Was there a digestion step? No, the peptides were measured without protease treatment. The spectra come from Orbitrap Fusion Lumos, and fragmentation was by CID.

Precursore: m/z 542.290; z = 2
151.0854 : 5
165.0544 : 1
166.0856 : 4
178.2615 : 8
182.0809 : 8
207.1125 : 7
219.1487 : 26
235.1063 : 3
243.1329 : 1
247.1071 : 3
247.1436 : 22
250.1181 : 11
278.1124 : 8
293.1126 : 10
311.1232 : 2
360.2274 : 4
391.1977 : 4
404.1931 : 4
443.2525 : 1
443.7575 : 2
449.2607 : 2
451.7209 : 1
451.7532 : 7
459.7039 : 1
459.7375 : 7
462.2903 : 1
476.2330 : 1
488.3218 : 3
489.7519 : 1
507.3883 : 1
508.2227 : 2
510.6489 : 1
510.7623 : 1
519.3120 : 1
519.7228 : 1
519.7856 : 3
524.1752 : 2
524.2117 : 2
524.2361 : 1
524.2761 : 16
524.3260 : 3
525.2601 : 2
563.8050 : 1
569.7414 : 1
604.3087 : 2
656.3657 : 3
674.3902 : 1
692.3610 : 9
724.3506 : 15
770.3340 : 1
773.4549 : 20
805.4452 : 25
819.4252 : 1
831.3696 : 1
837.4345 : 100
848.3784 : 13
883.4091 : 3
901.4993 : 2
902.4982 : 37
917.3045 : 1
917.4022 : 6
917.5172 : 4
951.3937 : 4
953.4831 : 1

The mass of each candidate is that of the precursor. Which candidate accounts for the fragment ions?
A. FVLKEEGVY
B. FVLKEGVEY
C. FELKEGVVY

B = FVLKEGVEY.

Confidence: 99%
Matched peaks: 182.0809 y1, 219.1487 a2, 247.1436 b2, 293.1126 y2-H2O, 311.1232 y2, 360.2274 b3, 451.7532 b8^2, 488.3218 b4, 674.3902 b6, 724.3506 y6, 773.4549 b7, 819.4252 y7-H2O, 837.4345 y7, 902.4982 b8